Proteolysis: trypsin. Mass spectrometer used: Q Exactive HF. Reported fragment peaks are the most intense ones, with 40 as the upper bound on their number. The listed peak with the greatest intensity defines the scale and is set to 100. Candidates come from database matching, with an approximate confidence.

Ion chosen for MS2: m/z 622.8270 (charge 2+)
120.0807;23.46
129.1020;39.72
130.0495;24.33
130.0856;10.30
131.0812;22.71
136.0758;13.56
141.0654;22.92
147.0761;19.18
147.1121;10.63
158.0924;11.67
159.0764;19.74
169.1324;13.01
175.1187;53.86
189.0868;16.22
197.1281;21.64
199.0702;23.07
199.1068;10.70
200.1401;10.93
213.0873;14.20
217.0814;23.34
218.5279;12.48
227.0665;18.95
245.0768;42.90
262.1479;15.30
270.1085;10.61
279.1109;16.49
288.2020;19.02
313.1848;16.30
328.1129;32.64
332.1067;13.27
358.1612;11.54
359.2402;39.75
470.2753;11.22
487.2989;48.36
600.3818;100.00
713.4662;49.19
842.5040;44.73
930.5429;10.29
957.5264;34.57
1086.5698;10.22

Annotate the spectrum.
175.1187  y1
288.2020  y2
359.2402  y3
487.2989  y4
600.3818  y5
713.4662  y6
842.5040  y7
957.5264  y8
1086.5698  y9
159.0764  b2
158.0924  y1-NH3
470.2753  y4-NH3
141.0654  b2-H2O
270.1085  b3-H2O
131.0812  a2
189.0868  int. SE-CO
199.0702  int. SE-H2O
217.0814  int. SE
227.0665  int. ED-H2O
245.0768  int. ED
313.1848  int. LQA
332.1067  int. SED
358.1612  int. DEI

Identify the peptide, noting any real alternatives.
1) ASEDEILQAIR [99%]

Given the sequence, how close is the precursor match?
theoretical_mz=622.8277; error=-1.1 ppm.

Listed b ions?
b2.

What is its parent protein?
glycine--tRNA ligase (IFM46972_00030, A0A8H3RG82, Aspergillus udagawae), residues 664 to 674; the same sequence is also encoded elsewhere (other genes: 4).

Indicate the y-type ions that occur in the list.
y1, y2, y3, y4, y5, y6, y7, y8 and y9.